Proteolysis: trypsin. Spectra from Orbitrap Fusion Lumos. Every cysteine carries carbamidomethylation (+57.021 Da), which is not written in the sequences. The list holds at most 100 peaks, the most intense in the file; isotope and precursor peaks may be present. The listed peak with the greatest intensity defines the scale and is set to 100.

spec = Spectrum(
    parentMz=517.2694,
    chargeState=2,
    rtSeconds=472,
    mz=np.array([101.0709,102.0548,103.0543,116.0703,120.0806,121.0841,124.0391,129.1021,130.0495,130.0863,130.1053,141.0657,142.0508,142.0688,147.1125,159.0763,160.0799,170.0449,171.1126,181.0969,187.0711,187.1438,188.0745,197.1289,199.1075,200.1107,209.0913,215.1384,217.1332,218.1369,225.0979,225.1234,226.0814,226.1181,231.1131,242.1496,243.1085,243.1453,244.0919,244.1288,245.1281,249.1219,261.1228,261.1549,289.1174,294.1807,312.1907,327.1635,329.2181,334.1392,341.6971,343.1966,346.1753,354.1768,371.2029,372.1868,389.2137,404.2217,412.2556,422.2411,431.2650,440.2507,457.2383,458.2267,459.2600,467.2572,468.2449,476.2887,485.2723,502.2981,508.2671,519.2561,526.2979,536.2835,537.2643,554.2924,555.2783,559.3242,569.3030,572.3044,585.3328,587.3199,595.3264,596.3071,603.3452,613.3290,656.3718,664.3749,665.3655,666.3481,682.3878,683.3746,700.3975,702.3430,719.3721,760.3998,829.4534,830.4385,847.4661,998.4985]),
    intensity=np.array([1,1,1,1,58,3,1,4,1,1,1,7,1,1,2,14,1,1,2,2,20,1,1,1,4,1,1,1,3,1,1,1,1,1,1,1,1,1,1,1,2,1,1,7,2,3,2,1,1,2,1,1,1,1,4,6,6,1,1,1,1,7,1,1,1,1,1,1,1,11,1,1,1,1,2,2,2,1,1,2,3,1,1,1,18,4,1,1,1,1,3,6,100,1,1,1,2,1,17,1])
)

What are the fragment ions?
y(1) 147.1125; y(2) 261.1549; y(3) 389.2137; y(4) 502.2981; y(5) 603.3452; y(6) 700.3975; y(7) 847.4661; b(2) 187.0711; b(3) 334.1392; y(1)-H2O 129.1021; y(1)-NH3 130.0863; y(2)-H2O 243.1453; y(2)-NH3 244.1288; y(3)-H2O 371.2029; y(3)-NH3 372.1868; y(4)-NH3 485.2723; y(5)-H2O 585.3328; y(6)-H2O 682.3878; y(6)-NH3 683.3746; y(6)-H2O++ 341.6971; y(7)-H2O 829.4534; y(7)-NH3 830.4385; a(2) 159.0763; parent-H2O++ 508.2671; internal-PT-CO 171.1126; internal-PT-H2O 181.0969; internal-TL-CO 187.1438; internal-TL-H2O 197.1289; internal-PT 199.1075; internal-TL 215.1384; internal-FP-CO 217.1332; internal-LQ 242.1496; internal-QN 243.1085; internal-FP 245.1281; internal-PTL-H2O 294.1807; internal-PTL 312.1907; internal-TLQ 343.1966; internal-FPT 346.1753; internal-PTLQ 440.2507; internal-TLQN 457.2383; internal-FPTL 459.2600; internal-PTLQN 554.2924; imm(Q) 101.0709; imm(E) 102.0548; imm(F) 120.0806; imm(F) iso1 121.0841; y(1)-H2O iso1 130.1053; a(2) iso1 160.0799; b(2) iso1 188.0745; internal-PT iso1 200.1107; internal-FP-CO iso1 218.1369

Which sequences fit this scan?
GEFPTLQNK, near certain, 99%

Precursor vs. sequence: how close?
The calculated value is m/z 517.2693, and the resulting error is +0.2 ppm.

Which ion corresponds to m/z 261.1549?
The ion y(2) gives the peak at m/z 261.1549; it corresponds to the last 2 residues (NK), charge 1+.

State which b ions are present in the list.
b2 and b3.